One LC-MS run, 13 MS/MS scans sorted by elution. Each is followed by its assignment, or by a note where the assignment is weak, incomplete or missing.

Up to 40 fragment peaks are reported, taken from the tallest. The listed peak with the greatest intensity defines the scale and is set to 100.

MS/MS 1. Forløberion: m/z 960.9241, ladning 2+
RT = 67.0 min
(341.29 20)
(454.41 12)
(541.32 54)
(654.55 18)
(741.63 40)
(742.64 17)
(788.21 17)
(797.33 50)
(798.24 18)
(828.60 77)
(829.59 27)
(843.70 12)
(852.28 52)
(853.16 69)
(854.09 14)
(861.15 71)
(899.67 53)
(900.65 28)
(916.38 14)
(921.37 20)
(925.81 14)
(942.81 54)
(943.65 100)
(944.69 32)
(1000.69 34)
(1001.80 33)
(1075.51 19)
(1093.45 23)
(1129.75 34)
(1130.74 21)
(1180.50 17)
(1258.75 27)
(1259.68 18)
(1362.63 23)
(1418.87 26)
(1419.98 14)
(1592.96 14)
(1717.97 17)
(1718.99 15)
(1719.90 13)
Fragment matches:
341.29  y3
454.41  y4
541.32  y5
654.55  y6
741.63  y7
828.60  y8
899.67  y9
1000.69  y10
1129.75  y11
1258.75  y12
1418.87  y13
1592.96  y14
797.33  y14^2+
861.15  y15^2+
925.81  y16^2+
921.37  b7
1093.45  b9
1180.50  b10
1717.97  b15
788.21  y14-H2O^2+
1075.51  b9-H2O
1362.63  b12-H2O
742.64  y7 iso1
829.59  y8 iso1
900.65  y9 iso1
1130.74  y11 iso1
1259.68  y12 iso1
1419.98  y13 iso1
1718.99  b15 iso1
Likeliest peptide: AEQC[+71.0371]C[+57.0215]EETASSISLHGK - 90%
Mods: propionamide on C4 and carbamidomethylation on C5
Chemical formula: C76H125N23O31S2
Theoretical neutral mass: 1919.8353 Da
Species: Homo sapiens
Residues whose order the peaks leave open: G16-K17

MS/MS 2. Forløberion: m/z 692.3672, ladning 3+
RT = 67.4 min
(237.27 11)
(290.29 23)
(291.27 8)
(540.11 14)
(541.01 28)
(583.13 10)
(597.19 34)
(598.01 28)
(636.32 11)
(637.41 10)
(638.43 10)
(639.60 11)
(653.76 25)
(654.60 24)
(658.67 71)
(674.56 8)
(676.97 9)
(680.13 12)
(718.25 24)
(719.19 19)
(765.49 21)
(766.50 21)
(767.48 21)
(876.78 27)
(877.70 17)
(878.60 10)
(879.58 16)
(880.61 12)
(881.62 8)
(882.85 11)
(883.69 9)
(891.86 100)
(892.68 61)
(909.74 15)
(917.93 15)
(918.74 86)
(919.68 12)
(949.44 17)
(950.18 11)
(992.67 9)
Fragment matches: none made
Likeliest peptide: unassigned

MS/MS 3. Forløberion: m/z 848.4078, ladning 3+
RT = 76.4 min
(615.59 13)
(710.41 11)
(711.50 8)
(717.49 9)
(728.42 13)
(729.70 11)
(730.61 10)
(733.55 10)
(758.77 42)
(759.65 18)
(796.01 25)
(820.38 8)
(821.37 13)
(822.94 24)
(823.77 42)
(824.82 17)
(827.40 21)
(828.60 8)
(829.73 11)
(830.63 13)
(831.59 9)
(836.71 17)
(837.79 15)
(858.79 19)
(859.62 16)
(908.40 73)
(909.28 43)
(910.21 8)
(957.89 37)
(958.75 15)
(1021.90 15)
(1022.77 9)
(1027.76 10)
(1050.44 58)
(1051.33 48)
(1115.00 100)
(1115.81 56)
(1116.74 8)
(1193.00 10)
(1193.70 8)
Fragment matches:
717.49  y7
615.59  y14^2+
758.77  y17^2+
823.77  y18^2+
908.40  y20^2+
957.89  y21^2+
1021.90  y22^2+
1050.44  y23^2+
1115.00  y24^2+
1193.00  y26^2+
796.01  y26^3+
728.42  b8
827.40  b9
710.41  b8-H2O
828.60  b9 iso1
Likeliest peptide: ASGVEGQVVAEGN[+0.9840]DGGGGAGRPSLGSEK - 40%

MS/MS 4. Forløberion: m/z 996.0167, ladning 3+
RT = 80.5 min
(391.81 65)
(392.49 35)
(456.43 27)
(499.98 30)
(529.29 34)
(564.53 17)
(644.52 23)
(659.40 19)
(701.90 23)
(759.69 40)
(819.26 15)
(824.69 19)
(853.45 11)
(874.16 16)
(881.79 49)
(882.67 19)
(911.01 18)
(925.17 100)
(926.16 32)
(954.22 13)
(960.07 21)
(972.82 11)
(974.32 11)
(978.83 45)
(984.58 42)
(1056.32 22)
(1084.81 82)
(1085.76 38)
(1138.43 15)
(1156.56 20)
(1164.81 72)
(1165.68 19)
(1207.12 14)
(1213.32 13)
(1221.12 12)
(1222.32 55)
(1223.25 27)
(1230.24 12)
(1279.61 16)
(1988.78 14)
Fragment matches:
529.29  y4
391.81  y6^2+
456.43  y7^2+
499.98  y8^2+
564.53  y9^2+
644.52  y10^2+
701.90  y11^2+
759.69  y12^2+
881.79  y14^2+
925.17  y15^2+
1056.32  y17^2+
1084.81  y18^2+
1164.81  y19^2+
1222.32  y20^2+
659.40  b6
819.26  b7
1138.43  b10
1988.78  b17
974.32  b9-NH3
1213.32  y20-H2O^2+ or y20-NH3^2+
Likeliest peptide: C[+57.0215]NGDN[-17.0265]DC[+57.0215]GDFSDEDDC[+57.0215]ESEPRPPC[+57.0215]R - 35% or C[+57.0215]N[-17.0265]GDNDC[+57.0215]GDFSDEDDC[+57.0215]ESEPRPPC[+57.0215]R - 35%
These differ only in where the modification sits.

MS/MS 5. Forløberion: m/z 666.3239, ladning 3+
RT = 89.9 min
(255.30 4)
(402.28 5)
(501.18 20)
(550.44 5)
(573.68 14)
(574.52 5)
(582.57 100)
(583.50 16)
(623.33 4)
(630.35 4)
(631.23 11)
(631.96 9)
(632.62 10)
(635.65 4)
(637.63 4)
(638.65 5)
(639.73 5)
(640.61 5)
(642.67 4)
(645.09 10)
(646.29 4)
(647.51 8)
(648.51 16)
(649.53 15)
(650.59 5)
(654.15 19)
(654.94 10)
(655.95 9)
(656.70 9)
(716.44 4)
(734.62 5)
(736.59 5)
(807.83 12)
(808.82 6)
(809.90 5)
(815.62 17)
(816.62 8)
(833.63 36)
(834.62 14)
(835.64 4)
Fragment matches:
550.44  y4
736.59  y6
582.57  y10^2+
632.62  y11^2+
734.62  b6
833.63  b7
815.62  b7-H2O
816.62  b7-H2O iso1
834.62  b7 iso1
Likeliest peptide: EKEEFAVPEN[+0.9840]SSVQQFK - 50% or EKEEFAVPENSSVQQFK with an M+1 precursor - 25%
A deamidated peptide is hard to tell from a heavier isotope of the unmodified one.

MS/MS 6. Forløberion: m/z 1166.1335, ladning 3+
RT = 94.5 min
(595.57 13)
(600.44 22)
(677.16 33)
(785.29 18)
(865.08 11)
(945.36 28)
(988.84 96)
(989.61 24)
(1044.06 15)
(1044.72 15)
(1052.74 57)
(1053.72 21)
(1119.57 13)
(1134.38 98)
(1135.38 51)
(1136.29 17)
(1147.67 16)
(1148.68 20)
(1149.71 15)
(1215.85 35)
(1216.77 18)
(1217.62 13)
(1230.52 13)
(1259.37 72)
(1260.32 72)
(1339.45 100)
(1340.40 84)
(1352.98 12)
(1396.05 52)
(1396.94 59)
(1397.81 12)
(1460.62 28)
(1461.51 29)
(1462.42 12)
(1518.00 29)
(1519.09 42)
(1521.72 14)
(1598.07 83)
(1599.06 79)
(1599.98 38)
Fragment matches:
600.44  y5
595.57  y10^2+
677.16  y11^2+
785.29  y13^2+
865.08  y14^2+
945.36  y15^2+
988.84  y16^2+
1052.74  y17^2+
1134.38  y18^2+
1215.85  y19^2+
1259.37  y20^2+
1339.45  y21^2+
1396.05  y22^2+
1518.00  y24^2+
1598.07  y25^2+
1230.52  b9
1521.72  b11
Likeliest peptide: C[+71.0371]QC[+57.0215]DELC[+57.0215]SYYQSC[+57.0215]C[+57.0215]TDYTAEC[+57.0215]KPQVTR - 70%

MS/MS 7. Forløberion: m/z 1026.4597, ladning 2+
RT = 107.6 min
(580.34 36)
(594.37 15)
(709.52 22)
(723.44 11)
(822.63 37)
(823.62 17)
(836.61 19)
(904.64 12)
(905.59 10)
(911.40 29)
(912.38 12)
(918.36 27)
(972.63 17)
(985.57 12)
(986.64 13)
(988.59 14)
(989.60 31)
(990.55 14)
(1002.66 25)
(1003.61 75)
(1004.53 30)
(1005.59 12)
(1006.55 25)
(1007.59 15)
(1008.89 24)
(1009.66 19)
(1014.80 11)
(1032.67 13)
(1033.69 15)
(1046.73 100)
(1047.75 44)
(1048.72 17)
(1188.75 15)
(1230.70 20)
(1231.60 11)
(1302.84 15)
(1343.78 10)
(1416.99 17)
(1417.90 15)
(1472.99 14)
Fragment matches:
580.34  y5
709.52  y6
822.63  y7
1032.67  y9
1188.75  y11
1302.84  y12
1416.99  y13
911.40  y16^2+
1230.70  b11
1343.78  b12
1472.99  b13
904.64  b8-NH3
1002.66  b9-H2O
1003.61  b9-NH3
836.61  a7
823.62  y7 iso1
1004.53  b9-NH3 iso1
1231.60  b11 iso1
1417.90  y13 iso1
Likeliest peptide: C[+71.0371]GPC[+57.0215]FNNGVPILEGTSC[+57.0215]R - 40%

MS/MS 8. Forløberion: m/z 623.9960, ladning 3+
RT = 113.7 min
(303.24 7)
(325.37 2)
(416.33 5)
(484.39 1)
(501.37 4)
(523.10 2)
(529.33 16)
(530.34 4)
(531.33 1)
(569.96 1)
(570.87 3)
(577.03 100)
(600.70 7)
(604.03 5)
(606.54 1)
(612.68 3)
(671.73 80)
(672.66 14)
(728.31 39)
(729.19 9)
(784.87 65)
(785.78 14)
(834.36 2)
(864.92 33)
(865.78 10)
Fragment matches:
671.73  y11^2+
728.31  y12^2+
784.87  y13^2+
864.92  y14^2+
577.03  y14^3+
600.70  y15^3+
303.24  b3
416.33  b4
529.33  b5
501.37  a5
530.34  b5 iso1
Likeliest peptide: AAC[+57.0215]LLPK[+42.0106]LDELRDEGK - 35%

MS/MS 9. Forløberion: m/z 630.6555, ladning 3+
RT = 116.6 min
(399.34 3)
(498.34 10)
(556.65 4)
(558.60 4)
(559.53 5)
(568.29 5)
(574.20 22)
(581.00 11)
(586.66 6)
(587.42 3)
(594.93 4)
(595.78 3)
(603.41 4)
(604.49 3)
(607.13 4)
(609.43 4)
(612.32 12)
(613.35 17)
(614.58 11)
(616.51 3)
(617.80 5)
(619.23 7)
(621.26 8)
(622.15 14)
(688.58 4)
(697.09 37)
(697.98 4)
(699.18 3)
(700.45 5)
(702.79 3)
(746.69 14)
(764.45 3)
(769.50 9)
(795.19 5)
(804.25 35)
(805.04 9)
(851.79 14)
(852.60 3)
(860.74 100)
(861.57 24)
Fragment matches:
700.45  y8
697.09  y14^2+
746.69  y15^2+
804.25  y16^2+
860.74  y17^2+
399.34  b4
498.34  b5
612.32  y7-NH3
Likeliest peptide: AVLDVFEEGTEASAAT[-18.0106]AVK - 10% or AVLDVFEEGTEAS[-18.0106]AATAVK - 10% or AVLDVFEEGT[-18.0106]EASAATAVK - 5%
These differ only in where the modification sits.

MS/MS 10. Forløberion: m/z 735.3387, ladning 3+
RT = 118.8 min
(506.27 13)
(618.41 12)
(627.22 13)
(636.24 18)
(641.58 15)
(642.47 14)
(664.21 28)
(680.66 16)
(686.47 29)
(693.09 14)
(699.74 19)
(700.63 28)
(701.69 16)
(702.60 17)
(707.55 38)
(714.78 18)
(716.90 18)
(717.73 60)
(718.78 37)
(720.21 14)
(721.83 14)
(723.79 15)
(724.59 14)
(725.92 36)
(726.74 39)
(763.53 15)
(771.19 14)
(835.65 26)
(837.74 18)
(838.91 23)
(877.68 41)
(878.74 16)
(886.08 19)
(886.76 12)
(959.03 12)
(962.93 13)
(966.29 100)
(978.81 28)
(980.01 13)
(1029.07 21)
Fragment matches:
707.55  y6
877.68  y8
641.58  y11^2+
763.53  y13^2+
886.08  y15^2+
966.29  y16^2+
693.09  b11^2+
618.41  y5-H2O
878.74  y8 iso1
Likeliest peptide: C[+57.0215]LC[+57.0215]AC[+71.0371]PFKFEGIAC[+57.0215]EISK - 70%

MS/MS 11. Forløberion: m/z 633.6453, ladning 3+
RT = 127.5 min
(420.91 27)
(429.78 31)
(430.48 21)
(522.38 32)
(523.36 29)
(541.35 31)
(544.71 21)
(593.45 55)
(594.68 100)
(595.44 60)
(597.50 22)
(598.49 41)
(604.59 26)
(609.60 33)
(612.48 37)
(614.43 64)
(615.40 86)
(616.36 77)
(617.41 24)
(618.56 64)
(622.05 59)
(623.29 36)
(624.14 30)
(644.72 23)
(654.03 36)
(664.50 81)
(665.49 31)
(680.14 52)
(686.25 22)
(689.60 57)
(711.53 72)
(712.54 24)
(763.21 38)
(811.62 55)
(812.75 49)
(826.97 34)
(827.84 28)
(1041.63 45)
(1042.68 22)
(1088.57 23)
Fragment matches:
522.38  y4
593.45  y5
664.50  y6
811.62  y7
1041.63  y9
594.68  y10^2+
680.14  y12^2+
541.35  b4
612.48  b5
711.53  b6
1088.57  b9
544.71  b9^2+
618.56  b10^2+
654.03  b11^2+
689.60  b12^2+
763.21  b13^2+
665.49  y6 iso1
712.54  b6 iso1
1042.68  y9 iso1
Likeliest peptide: EQLK[+42.0106]AVM[+15.9949]DDFAAFVEK - 85%
Mods: acetylation on K4 and oxidation on M7
Chemical formula: C85H131N19O28S
Theoretical neutral mass: 1897.9132 Da
Species: Homo sapiens
Residues whose order the peaks leave open: E1-K4, V14-K16

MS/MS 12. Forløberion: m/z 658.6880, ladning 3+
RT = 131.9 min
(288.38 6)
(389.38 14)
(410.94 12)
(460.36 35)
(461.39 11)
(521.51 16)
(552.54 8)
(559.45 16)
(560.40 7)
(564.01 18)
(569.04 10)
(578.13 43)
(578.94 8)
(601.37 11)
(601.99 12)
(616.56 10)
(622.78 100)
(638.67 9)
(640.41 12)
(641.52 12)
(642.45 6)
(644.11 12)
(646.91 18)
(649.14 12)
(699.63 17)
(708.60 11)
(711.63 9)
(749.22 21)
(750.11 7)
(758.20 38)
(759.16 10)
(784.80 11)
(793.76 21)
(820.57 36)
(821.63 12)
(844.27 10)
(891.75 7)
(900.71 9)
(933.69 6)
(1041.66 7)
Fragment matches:
288.38  y2
389.38  y3
460.36  y4
559.45  y5
820.57  y7
410.94  y7^2+
933.69  y8
638.67  y11^2+
1041.66  b9
521.51  b9^2+
578.13  b10^2+
708.60  b12^2+
758.20  b13^2+
793.76  b14^2+
844.27  b15^2+
900.71  b16^2+
569.04  b10-H2O^2+
649.14  b11-H2O^2+
749.22  b13-H2O^2+
891.75  b16-H2O^2+
699.63  b12-H2O^2+ or b6
461.39  y4 iso1
560.40  y5 iso1
821.63  y7 iso1
Likeliest peptide: SLHTLFGDK[+42.0106]LC[+57.0215]TVATLR - 90%
Mods: acetylation on K9 and carbamidomethylation on C11
Chemical formula: C87H144N24O26S
Theoretical neutral mass: 1973.0404 Da
Species: Homo sapiens
Residues whose order the peaks leave open: S1-F6, G7-K9, C11-T12

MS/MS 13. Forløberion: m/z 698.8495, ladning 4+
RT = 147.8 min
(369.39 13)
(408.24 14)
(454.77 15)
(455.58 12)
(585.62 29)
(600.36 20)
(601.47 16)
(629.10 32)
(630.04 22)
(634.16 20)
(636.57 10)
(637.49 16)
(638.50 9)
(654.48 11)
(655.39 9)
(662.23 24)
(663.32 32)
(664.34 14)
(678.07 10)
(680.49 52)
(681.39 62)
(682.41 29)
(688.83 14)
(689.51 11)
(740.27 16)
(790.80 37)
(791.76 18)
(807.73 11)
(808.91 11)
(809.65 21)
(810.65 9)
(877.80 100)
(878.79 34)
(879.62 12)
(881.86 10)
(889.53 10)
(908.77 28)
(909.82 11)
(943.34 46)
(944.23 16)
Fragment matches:
636.57  y5
877.80  y14^2+
585.62  y14^3+
943.34  y15^2+
629.10  y15^3+
662.23  y16^3+
369.39  b3
809.65  b7
454.77  b8^2+
600.36  b10^2+
810.65  b7 iso1
Likeliest peptide: LVRPEVDVMC[+57.0215]TAFHD[+14.0157]NEETFLKK - 30%

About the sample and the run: The biological material was derived from Homo sapiens. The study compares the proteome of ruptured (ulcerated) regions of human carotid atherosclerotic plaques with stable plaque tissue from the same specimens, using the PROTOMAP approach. The sample: material: carotid atherosclerotic plaque tissue; clinical group: carotid atherosclerosis; method: SDS-PAGE in-gel tryptic digest, label-free LC-MS/MS; fraction: gel band 160701145910. Digestion: trypsin. Fragmentation technique: CID. Fragments were measured at unit resolution, so match them within 0.5 m/z.